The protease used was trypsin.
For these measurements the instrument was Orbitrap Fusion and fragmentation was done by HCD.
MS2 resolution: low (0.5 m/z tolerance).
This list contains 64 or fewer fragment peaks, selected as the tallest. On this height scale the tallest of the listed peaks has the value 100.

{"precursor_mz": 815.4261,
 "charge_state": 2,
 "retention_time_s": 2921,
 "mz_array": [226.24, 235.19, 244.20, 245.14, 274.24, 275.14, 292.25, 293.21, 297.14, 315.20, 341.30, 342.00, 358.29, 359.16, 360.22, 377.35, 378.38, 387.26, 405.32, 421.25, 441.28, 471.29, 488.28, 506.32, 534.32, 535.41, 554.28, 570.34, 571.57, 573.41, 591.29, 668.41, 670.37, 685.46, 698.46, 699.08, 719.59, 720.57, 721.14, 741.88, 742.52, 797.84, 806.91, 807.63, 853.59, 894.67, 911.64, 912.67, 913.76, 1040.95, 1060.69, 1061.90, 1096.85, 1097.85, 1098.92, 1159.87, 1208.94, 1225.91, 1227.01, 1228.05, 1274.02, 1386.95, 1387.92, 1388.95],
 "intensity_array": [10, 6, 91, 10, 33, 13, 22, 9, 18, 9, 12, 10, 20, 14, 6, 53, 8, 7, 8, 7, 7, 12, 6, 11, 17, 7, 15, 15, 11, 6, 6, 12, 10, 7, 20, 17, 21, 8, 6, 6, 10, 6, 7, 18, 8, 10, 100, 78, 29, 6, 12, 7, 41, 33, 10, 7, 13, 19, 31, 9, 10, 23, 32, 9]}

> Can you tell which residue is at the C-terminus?
Lysine, K.

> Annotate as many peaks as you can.
m/z 244.20: y2
m/z 358.29: y3
m/z 471.29: y4
m/z 570.34: y5
m/z 685.46: y6
m/z 911.64: y8
m/z 1096.85: y10
m/z 1225.91: y11
m/z 698.46: y13 2+
m/z 741.88: y14 2+
m/z 235.19: b2
m/z 292.25: b3
m/z 405.32: b4
m/z 534.32: b5
m/z 591.29: b6
m/z 719.59: b7
m/z 1060.69: b10
m/z 1159.87: b11
m/z 1386.95: b13
m/z 226.24: y2-H2O
m/z 341.30: y3-NH3
m/z 668.41: y6-NH3
m/z 894.67: y8-NH3
m/z 274.24: b3-H2O
m/z 387.26: b4-H2O
m/z 573.41: b6-H2O
m/z 377.35: a4
m/z 506.32: a5
m/z 535.41: b5 M+1
m/z 720.57: b7 M+1
m/z 1097.85: y10 M+1

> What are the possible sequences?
{"FSGIEGKPEDVLNPK": 0.99}

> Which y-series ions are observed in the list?
y2, y3, y4, y5, y6, y8, y10, y11, y13 and y14.

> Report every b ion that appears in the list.
b2, b3, b4, b5, b6, b7, b10, b11 and b13.